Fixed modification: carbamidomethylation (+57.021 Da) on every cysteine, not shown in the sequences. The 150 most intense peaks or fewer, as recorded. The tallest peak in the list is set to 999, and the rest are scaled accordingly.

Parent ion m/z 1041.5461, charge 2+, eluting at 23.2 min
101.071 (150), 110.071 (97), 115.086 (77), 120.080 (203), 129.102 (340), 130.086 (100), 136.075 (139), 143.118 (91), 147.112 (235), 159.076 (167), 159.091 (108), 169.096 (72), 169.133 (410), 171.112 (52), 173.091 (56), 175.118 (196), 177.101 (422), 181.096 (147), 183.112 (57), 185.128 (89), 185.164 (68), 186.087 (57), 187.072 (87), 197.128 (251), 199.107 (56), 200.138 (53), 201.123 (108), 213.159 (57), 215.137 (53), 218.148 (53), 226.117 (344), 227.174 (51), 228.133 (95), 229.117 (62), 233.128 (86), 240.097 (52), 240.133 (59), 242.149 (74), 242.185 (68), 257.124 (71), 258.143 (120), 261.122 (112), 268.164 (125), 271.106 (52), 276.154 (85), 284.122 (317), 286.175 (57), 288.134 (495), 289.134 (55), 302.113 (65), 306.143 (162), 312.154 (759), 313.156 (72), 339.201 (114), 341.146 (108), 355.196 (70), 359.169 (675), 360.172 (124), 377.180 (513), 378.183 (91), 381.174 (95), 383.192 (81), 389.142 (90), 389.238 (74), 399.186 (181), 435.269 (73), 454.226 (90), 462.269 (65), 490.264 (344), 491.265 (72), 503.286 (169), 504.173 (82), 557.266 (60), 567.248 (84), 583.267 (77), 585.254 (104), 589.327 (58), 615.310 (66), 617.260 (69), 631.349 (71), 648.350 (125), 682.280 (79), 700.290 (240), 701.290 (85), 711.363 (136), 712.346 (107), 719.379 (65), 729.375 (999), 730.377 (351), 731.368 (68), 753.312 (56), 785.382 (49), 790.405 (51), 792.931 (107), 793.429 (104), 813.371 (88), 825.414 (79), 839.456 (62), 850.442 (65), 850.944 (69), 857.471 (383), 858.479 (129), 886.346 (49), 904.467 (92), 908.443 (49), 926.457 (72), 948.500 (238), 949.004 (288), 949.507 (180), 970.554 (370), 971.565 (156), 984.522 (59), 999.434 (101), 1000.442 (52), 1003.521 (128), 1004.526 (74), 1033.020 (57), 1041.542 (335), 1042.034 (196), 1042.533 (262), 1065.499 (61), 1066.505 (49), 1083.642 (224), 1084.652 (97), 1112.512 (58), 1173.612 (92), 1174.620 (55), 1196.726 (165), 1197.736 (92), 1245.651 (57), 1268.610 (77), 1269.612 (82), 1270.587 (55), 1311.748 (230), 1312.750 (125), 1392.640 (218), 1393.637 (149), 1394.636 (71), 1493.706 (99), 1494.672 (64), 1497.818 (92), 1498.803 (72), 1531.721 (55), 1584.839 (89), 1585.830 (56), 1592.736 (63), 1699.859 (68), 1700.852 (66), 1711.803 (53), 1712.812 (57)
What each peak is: 147.112 y1, 276.154 y2, 389.238 y3, 503.286 y4, 729.375 y6, 857.471 y7, 970.554 y8, 1083.642 y9, 1196.726 y10, 1311.748 y11, 1497.818 y12, 1584.839 y13, 792.931 y13++, 1699.859 y14, 850.442 y14++, 948.500 y16++, 187.072 b2, 284.122 b3, 383.192 b4, 585.254 b6, 886.346 b8, 999.434 b9, 1112.512 b10, 790.405 b14++, 129.102 y1-H2O, 130.086 y1-NH3, 258.143 y2-H2O, 615.310 y5-NH3, 711.363 y6-H2O, 712.346 y6-NH3, 839.456 y7-H2O, 567.248 b6-H2O, 753.312 b7-H2O, 159.076 a2, 355.196 a4, 1033.020 precursor-NH3++, 1041.542 precursor++, 268.164 int. APV, 312.154 int. PVD, 341.146 int. PEN, 389.142 int. DSW, 399.186 int. PVDS, 454.226 int. PENL, 504.173 int. DSWD, 583.267 int. PENLE, 700.290 int. PVDSWD, 159.091 imm W, 313.156 int. PVD isotope, 701.290 int. PVDSWD isotope, 730.377 y6 isotope, 793.429 y13++ isotope, 850.944 y14++ isotope, 858.479 y7 isotope, 949.004 y16++ isotope, 949.507 y16++ 2nd isotope, 971.565 y8 isotope, 1000.442 b9 isotope, 1084.652 y9 isotope, 1197.736 y10 isotope, 1312.750 y11 isotope, 1585.830 y13 isotope, 1700.852 y14 isotope
Best hit: DAPVDSWDLILKPENLEK (confidence 0.90)
PTMs: none
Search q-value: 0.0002

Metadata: The protease here was trypsin. Instrument = Q Exactive HF; fragmentation = HCD.